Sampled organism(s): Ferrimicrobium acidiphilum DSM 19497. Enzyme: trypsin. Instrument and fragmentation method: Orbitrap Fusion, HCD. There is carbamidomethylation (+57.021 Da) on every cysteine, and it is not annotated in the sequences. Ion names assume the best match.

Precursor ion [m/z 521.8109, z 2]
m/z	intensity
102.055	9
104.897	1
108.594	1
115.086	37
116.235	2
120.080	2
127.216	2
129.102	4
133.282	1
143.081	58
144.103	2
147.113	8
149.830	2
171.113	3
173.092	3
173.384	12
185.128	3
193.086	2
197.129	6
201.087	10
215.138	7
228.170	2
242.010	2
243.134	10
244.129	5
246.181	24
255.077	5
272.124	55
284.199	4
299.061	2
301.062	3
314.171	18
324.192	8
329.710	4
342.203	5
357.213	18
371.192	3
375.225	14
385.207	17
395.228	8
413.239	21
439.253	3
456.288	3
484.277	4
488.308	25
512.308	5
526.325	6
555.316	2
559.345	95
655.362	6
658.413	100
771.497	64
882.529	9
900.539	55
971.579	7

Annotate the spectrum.
102.055 -> Imm-E, 115.086 -> a2, 129.102 -> y1-H2O, 143.081 -> b2, 147.113 -> y1, 171.113 -> VA internal, 173.092 -> AE-CO internal, 185.128 -> AL internal, 201.087 -> AE internal, 215.138 -> EL-CO internal, 228.170 -> y2-H2O, 243.134 -> EL internal, 244.129 -> a3, 246.181 -> y2, 272.124 -> b3, 284.199 -> LVA internal, 314.171 -> AEL internal, 324.192 -> ELV-H2O internal, 329.710 -> y6++, 342.203 -> ELV internal, 357.213 -> y3-H2O, 375.225 -> y3, 385.207 -> b4, 413.239 -> AELV internal, 484.277 -> b5, 488.308 -> y4, 555.316 -> b6, 559.345 -> y5, 658.413 -> y6, 771.497 -> y7, 882.529 -> y8-H2O, 900.539 -> y8, 971.579 -> y9

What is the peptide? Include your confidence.
AAELVALEVK (prob. 0.99)

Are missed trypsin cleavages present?
None were missed.